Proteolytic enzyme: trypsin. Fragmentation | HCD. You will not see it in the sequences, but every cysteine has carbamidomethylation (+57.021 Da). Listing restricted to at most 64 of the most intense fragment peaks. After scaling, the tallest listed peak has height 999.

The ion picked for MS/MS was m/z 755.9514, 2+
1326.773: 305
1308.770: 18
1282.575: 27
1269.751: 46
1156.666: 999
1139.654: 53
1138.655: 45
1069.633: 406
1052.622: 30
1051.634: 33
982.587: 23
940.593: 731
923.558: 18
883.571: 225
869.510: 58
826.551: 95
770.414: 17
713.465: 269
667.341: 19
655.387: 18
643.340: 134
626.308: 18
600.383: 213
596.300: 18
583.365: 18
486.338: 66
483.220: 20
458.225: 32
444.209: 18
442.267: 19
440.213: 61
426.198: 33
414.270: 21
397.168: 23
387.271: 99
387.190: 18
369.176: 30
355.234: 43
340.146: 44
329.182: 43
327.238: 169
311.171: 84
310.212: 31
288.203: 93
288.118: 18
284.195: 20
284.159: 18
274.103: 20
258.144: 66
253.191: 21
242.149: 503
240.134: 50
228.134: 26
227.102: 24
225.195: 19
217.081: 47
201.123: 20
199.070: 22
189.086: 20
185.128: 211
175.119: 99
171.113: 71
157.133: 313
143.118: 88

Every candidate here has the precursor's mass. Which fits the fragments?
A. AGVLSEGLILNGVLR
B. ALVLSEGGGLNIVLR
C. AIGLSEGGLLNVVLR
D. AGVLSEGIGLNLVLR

Candidate C. Matched b and y ions by option: 4 for A, 6 for B, 17 for C and 4 for D.

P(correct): 0.99
Fragment annotation: 143.12 [int IG-CO], 157.13 [a2], 171.11 [int IG], 175.12 [y1], 185.13 [b2], 189.09 [int SE-CO], 199.07 [int SE-H2O], 201.12 [int LS], 217.08 [int SE], 228.13 [int LN], 240.13 [int GLS-H2O], 242.15 [b3], 258.14 [int GLS], 274.10 [int SEG], 284.20 [int IGL], 288.20 [y2], 327.24 [a4], 355.23 [b4], 387.19 [int GLSE], 387.27 [y3], 414.27 [a5], 442.27 [b5], 486.34 [y4], 600.38 [y5], 667.34 [b8-H2O], 713.47 [y6], 826.55 [y7], 883.57 [y8], 923.56 [y9-NH3], 940.59 [y9], 1051.63 [y10-H2O], 1069.63 [y10], 1138.66 [y11-H2O], 1139.65 [y11-H2O isotope], 1156.67 [y11], 1269.75 [y12], 1308.77 [y13-H2O], 1326.77 [y13]